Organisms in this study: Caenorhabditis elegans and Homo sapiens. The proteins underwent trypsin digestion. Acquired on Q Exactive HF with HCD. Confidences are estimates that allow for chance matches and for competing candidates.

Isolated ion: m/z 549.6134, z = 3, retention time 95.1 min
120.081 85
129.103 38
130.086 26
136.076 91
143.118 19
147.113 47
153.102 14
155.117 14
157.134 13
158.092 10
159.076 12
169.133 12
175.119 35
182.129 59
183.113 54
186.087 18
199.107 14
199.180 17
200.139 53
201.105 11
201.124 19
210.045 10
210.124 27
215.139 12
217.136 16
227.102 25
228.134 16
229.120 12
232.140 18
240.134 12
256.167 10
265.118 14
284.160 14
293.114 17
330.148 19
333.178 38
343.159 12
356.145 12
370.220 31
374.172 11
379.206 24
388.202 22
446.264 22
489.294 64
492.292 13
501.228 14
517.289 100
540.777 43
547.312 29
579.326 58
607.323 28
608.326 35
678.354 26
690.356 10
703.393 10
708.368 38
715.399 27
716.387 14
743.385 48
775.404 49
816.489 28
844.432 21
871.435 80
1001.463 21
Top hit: RVNFPEEPMTLGEK
Assignment confidence: 99%
Mods: none
Molecular formula: C72H115N19O23S
Explained intensity: 37%
Bond coverage: 9 of 13
Protein: LDL receptor repeat-containing protein egg-1 (egg-1, Q09967)
Position in protein: 10-23
Species: Caenorhabditis elegans
Neutral mass: 1645.818 Da
Peak assignments:
- y1, 147.11
- y3, 333.18
- y4, 446.26
- y5, 547.31
- y6, 678.35
- y7, 775.40
- y7^2, 388.20
- b3, 370.22
- b4, 517.29
- b6, 743.39
- y1-H2O, 129.10
- y1-NH3, 130.09
- a4, 489.29
- PMT internal, 330.15
- PEE internal, 356.15
- FPE internal, 374.17
- immonium F, 120.08